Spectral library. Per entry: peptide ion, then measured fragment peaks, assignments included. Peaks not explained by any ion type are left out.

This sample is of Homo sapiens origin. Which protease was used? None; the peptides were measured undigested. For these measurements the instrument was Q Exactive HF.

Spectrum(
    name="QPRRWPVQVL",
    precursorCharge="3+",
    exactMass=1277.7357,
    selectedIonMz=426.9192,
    peaks=[(101.072, 5, "a1"), (132.102, 19, "y1"), (231.171, 1, "y2"), (411.228, 1, "b6++"), (451.759, 1, "b7-H2O++"), (452.256, 3, "b7-NH3++"), (538.325, 1, "b4"), (892.528, 20, "a7"), (920.523, 31, "b7"), (1020.586, 39, "a8"), (1030.564, 23, "b8-H2O"), (1048.566, 100, "b8"), (1119.656, 80, "a9"), (1147.651, 10, "b9")]
)
Confidence: 99%

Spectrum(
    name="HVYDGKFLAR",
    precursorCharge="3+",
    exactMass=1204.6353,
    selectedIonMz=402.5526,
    peaks=[(84.082, 21, "K-NH3 immonium"), (86.097, 3, "L/I immonium"), (110.072, 45, "H immonium"), (120.081, 21, "F immonium"), (136.076, 9, "Y immonium"), (158.093, 4, "y1-NH3"), (175.119, 15, "y1"), (186.124, 12, "internal GK"), (209.140, 44, "a2"), (229.130, 5, "y2-NH3"), (233.165, 5, "internal FL-CO"), (237.135, 34, "b2"), (246.156, 15, "y2"), (253.658, 3, "y4++"), (261.160, 3, "internal FL"), (359.240, 39, "y3"), (382.187, 8, "b3-H2O"), (400.198, 4, "b3"), (489.282, 3, "y4-NH3"), (506.309, 100, "y4"), (515.225, 20, "b4"), (544.252, 2, "a5"), (572.247, 8, "b5"), (682.329, 7, "b6-H2O"), (691.427, 26, "y6"), (700.340, 4, "b6"), (806.451, 11, "y7"), (829.398, 4, "b7-H2O"), (969.514, 8, "y8"), (1068.583, 6, "y9"), (1205.639, 15, "parent")]
)
Confidence: 99%